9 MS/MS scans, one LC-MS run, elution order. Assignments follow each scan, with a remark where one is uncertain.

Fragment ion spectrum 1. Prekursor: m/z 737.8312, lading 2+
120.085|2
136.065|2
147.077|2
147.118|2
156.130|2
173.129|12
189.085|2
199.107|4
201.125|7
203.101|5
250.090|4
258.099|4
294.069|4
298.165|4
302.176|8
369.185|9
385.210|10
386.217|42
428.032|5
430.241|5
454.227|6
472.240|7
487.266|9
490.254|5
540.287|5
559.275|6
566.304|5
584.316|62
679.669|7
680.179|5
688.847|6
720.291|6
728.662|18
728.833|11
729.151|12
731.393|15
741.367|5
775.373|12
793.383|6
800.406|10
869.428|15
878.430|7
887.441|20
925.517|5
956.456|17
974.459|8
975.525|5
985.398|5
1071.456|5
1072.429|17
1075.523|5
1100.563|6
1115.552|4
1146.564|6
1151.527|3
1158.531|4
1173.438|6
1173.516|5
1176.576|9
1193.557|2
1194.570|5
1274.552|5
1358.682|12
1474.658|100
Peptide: SLTTSSS[Phospho]FPTPGGR (moderate); SLTTSS[Phospho]SFPTPGGR (very weak)
Observed mass: 1473.648 Da
Assignments for the leading candidate: 173.129 -> a2 | 201.125 -> b2 | 302.176 -> b3 | 369.185 -> y4-NH3 | 385.210 -> b4-H2O | 386.217 -> y4 | 472.240 -> b5-H2O | 487.266 -> y5 | 490.254 -> b5 | 559.275 -> b6-H2O | 566.304 -> y6-H2O | 584.316 -> y6 | 688.847 -> p-H3PO4++ | 728.833 -> p-H2O++ | 731.393 -> y7 | 793.383 -> b8-H3PO4 | 800.406 -> y8-H3PO4 | 887.441 -> y9-H3PO4 | 974.459 -> y10-H3PO4 | 985.398 -> y9 | 1071.456 -> b10-H2O | 1072.429 -> y10 | 1075.523 -> y11-H3PO4 | 1173.516 -> y11 | 1176.576 -> y12-H3PO4 | 1274.552 -> y12

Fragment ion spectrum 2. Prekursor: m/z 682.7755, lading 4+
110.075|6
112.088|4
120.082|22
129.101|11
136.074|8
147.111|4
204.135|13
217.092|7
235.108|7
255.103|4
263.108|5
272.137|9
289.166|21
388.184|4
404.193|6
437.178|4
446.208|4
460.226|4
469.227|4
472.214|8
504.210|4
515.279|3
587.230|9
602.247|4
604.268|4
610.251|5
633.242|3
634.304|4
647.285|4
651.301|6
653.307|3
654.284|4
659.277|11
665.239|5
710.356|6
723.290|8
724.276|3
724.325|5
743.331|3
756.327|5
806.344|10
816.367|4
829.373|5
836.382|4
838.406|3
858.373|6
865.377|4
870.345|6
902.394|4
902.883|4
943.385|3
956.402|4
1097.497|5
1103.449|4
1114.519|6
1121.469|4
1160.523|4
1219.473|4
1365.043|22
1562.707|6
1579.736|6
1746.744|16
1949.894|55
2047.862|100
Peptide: FDSSFRAPDDY[Phospho]KPDHFGM[Oxidation]DDNR (weak); FDS[Phospho]SFRAPDDYKPDHFGM[Oxidation]DDNR (very weak); FDSS[Phospho]FRAPDDYKPDHFGM[Oxidation]DDNR (very weak)
Observed mass: 2727.073 Da
Assignments for the leading candidate: 110.075 -> immonium H | 112.088 -> immonium R-NH3 | 120.082 -> immonium F | 235.108 -> a2 | 263.108 -> b2 | 272.137 -> y2-NH3 | 289.166 -> y2 | 404.193 -> y3 | 437.178 -> b4 | 446.208 -> b8-NH3++ | 504.210 -> y8++ | 610.251 -> y10++ | 723.290 -> y6 | 870.345 -> y7 | 1121.469 -> b10-NH3

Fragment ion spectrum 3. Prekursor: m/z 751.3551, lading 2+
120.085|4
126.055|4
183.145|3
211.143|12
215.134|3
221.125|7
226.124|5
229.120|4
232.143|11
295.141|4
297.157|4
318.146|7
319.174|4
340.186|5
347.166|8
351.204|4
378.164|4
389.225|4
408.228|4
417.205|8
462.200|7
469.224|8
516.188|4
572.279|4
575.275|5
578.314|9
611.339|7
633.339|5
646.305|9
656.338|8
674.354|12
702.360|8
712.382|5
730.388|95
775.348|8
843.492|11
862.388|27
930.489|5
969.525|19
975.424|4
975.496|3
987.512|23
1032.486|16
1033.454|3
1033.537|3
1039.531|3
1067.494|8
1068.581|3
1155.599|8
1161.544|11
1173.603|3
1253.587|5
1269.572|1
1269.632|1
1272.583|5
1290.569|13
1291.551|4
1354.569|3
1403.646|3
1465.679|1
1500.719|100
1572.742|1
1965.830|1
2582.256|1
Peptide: FTSVGS[Phospho]LPSGGLSGR (moderate); FTS[Phospho]VGSLPSGGLSGR (very weak)
Observed mass: 1500.696 Da
Assignments for the leading candidate: 221.125 -> a2 | 232.143 -> y2 | 318.146 -> b3-H2O | 319.174 -> y3 | 575.275 -> y12-NH3++ | 578.314 -> y13-H3PO4++ | 633.339 -> y7 | 674.354 -> b7-H3PO4 | 702.360 -> p-H3PO4++ | 712.382 -> y8-H2O | 730.388 -> y8 | 969.525 -> y11-H3PO4 | 1067.494 -> y11 | 1068.581 -> y12-H3PO4 | 1155.599 -> y13-H3PO4 | 1253.587 -> y13

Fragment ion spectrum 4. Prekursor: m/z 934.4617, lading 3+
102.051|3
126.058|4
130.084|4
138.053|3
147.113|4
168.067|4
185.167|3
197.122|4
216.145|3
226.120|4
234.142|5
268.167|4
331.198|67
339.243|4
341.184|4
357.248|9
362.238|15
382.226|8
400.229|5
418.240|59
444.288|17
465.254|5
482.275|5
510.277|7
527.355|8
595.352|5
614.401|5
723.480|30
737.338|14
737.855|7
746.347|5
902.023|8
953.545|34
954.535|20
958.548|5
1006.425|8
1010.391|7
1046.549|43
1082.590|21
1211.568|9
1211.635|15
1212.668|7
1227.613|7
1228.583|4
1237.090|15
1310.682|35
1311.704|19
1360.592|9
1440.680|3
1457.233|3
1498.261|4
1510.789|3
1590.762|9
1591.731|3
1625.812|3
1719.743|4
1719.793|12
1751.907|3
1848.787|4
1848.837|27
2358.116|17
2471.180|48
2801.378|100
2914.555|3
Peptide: RS[Phospho]PKDDQVVADSIVEEPQNGIIPSK (strong)
PTMs: phosphorylation on S2 | Error: -0.4 ppm | Observed mass: 2800.363 Da | Stretches of unproven order: R1-V8, V9-A10, S12-I13, P17-I21
Assignments: 130.084 -> y1-NH3 | 147.113 -> y1 | 226.120 -> int PQ | 234.142 -> y2 | 331.198 -> y3 | 341.184 -> int PKD | 444.288 -> y4 | 737.338 -> b13-H2O++ | 746.347 -> b13++ | 953.545 -> y9 | 1006.425 -> b8 | 1082.590 -> y10 | 1211.635 -> y11 | 1310.682 -> y12 | 1360.592 -> b12-H2O | 1510.789 -> y14 | 1590.762 -> b14 | 1625.812 -> y15 | 1719.793 -> b15 | 1848.837 -> b16 | 2358.116 -> b21 | 2471.180 -> b22 | 2801.378 -> p

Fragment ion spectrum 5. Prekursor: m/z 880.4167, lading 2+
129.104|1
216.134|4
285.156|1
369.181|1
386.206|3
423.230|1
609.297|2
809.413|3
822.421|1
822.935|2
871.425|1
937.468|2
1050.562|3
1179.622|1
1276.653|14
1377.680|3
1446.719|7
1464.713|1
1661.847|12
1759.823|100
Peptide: SKS[Phospho]TPELQSLGETFR (moderate); S[Phospho]KSTPELQSLGETFR (very weak); SKST[Phospho]PELQSLGETFR (very weak)
Observed mass: 1758.819 Da
Assignments for the leading candidate: 216.134 -> b2 | 285.156 -> b3-H3PO4 | 386.206 -> b4-H3PO4 | 423.230 -> y3 | 609.297 -> y5 | 809.413 -> y7 | 871.425 -> p-H2O++ | 937.468 -> y8 | 1050.562 -> y9 | 1179.622 -> y10 | 1276.653 -> y11 | 1377.680 -> y12 | 1446.719 -> y13-H3PO4 | 1759.823 -> p

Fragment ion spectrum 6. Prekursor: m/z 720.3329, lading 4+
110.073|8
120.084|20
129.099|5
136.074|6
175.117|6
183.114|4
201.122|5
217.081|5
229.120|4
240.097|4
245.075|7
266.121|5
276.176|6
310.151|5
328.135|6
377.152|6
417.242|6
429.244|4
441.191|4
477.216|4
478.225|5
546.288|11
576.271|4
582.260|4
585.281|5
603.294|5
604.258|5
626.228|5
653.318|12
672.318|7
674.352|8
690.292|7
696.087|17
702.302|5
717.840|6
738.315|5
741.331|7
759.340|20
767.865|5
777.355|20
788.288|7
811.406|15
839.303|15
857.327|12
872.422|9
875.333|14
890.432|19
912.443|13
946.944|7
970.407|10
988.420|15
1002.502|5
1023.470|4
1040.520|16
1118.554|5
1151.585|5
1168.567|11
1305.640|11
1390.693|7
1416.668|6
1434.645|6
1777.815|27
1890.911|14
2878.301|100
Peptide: KFS[Phospho]GGSGSSILDEVEHQQTHQELER (moderate); KFSGGS[Phospho]GSSILDEVEHQQTHQELER (very weak)
Observed mass: 2877.302 Da
Assignments for the leading candidate: 110.073 -> immonium H | 175.117 -> y1 | 183.114 -> int SI-H2O | 201.122 -> int SI | 217.081 -> int DE-CO | 229.120 -> int LD | 245.075 -> int DE | 276.176 -> b2 | 417.242 -> y3 | 546.288 -> y4 | 576.271 -> y9-NH3++ | 603.294 -> b7-H3PO4 | 626.228 -> b6-H2O | 653.318 -> y10++ | 674.352 -> y5 | 717.840 -> y11++ | 777.355 -> b9-H3PO4 | 788.288 -> b8 | 811.406 -> y6 | 857.327 -> b9-H2O | 875.333 -> b9 | 890.432 -> b10-H3PO4 | 912.443 -> y7 | 970.407 -> b10-H2O | 988.420 -> b10 | 1002.502 -> y16++ | 1023.470 -> y8-NH3 | 1040.520 -> y8 | 1118.554 -> b12-H3PO4 | 1168.567 -> y9 | 1305.640 -> y10 | 1416.668 -> y11-H2O | 1434.645 -> y11 | 1777.815 -> y14 | 1890.911 -> y15 | 2878.301 -> p

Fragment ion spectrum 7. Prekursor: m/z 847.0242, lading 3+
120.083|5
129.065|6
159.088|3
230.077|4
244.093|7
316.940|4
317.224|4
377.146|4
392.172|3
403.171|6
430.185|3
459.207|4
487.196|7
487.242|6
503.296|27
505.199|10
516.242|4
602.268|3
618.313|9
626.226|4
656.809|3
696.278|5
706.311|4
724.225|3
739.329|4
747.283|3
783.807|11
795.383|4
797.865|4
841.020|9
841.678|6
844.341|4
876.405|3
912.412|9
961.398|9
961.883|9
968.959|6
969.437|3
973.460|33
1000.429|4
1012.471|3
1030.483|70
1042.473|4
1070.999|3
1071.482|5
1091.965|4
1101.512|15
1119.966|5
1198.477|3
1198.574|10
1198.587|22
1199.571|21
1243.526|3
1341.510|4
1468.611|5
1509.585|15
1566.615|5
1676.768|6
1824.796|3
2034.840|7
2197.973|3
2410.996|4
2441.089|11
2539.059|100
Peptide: GADGGFIM[Oxidation]SAS[Phospho]HNPAGPEEDWGIK (moderate); GADGGFIM[Oxidation]S[Phospho]ASHNPAGPEEDWGIK (very weak)
Observed mass: 2538.051 Da
Assignments for the leading candidate: 120.083 -> immonium F | 129.065 -> b2 | 230.077 -> int DGG | 244.093 -> b3 | 317.224 -> y3 | 377.146 -> int DGGF | 487.196 -> b6-H2O | 487.242 -> y8++ | 503.296 -> y4 | 505.199 -> b6 | 618.313 -> y5 | 656.809 -> y12++ | 706.311 -> b15-H3PO4++ | 783.807 -> b16++ | 795.383 -> y15-H3PO4++ | 841.020 -> p-H2O+++ | 876.405 -> y7 | 912.412 -> y17-H3PO4++ | 961.398 -> y17++ | 968.959 -> y18-H3PO4++ | 973.460 -> y8 | 1012.471 -> y9-H2O | 1030.483 -> y9 | 1042.473 -> y19-H3PO4++ | 1070.999 -> y20-H3PO4++ | 1101.512 -> y10 | 1119.966 -> y20++ | 1198.574 -> y11 | 1243.526 -> b13-H3PO4 | 1341.510 -> b13 | 1468.611 -> b16-H3PO4 | 1509.585 -> b15 | 1566.615 -> b16 | 1676.768 -> y16-H3PO4 | 2034.840 -> y18 | 2197.973 -> y21-H3PO4 | 2410.996 -> y22 | 2539.059 -> p

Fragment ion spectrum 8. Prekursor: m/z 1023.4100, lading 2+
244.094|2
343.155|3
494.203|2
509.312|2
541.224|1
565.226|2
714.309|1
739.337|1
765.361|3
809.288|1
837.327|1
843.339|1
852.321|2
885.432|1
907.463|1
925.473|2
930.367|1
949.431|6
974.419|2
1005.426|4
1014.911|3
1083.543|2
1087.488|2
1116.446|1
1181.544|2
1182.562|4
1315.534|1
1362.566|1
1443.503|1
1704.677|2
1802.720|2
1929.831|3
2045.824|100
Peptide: NEVGGEQESS[Phospho]PSSLM[Oxidation]NER (strong)
PTMs: phosphorylation on S10 and oxidation on M15 | Error: +0.5 ppm | Observed mass: 2044.805 Da | Stretches of unproven order: N1-E2, G4-Q7, P11-S12, S13-L14, M15-R18
Assignments: 244.094 -> b2 | 343.155 -> b3 | 565.226 -> y4 | 714.309 -> b7 | 765.361 -> y6 | 843.339 -> b8 | 852.321 -> y15++ | 885.432 -> y8-CH4SO | 930.367 -> b9 | 949.431 -> y8 | 974.419 -> p-H3PO4++ | 1014.911 -> p-NH3++ | 1116.446 -> y9 | 1362.566 -> y12-H3PO4 | 1802.720 -> y16

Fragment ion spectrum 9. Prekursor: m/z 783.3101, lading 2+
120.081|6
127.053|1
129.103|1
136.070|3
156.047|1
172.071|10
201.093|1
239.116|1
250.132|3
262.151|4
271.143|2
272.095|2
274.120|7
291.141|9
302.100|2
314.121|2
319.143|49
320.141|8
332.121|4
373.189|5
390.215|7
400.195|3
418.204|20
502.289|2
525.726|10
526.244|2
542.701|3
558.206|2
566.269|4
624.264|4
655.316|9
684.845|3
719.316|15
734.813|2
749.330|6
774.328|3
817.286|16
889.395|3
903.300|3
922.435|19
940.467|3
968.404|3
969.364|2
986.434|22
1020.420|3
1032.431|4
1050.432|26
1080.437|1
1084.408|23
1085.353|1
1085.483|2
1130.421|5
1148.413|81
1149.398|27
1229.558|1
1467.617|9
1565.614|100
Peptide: GNFVPSM[Oxidation]PSM[Oxidation]GS[Phospho]SR (moderate); GNFVPSM[Oxidation]PS[Phospho]M[Oxidation]GSSR (very weak); GNFVPSM[Oxidation]PSM[Oxidation]GSS[Phospho]R (very weak)
Observed mass: 1564.606 Da
Assignments for the leading candidate: 120.081 -> immonium F | 172.071 -> b2 | 262.151 -> y2 | 291.141 -> a3 | 319.143 -> b3 | 390.215 -> a4 | 400.195 -> b4-H2O | 418.204 -> b4 | 525.726 -> y10-H3PO4++ | 719.316 -> y7-H3PO4 | 749.330 -> b7 | 817.286 -> y7 | 1050.432 -> y10-H3PO4 | 1080.437 -> b10 | 1084.408 -> y10-CH4SO | 1130.421 -> y10-H2O | 1148.413 -> y10 | 1565.614 -> p

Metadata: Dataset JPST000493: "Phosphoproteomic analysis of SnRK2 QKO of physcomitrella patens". The study looks for phosphoproteins that act downstream of SnRK2 protein kinases in abscisic acid (ABA) signalling in the moss Physcomitrella patens. Phosphoproteomes of a SnRK2 quadruple knockout mutant were measured by label-free LC-MS/MS, presumably alongside wild type. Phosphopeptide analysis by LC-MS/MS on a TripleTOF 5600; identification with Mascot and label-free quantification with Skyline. The sample: organism: Physcomitrella patens. Proteolytic enzyme: trypsin. Instrument used: TripleTOF 5600.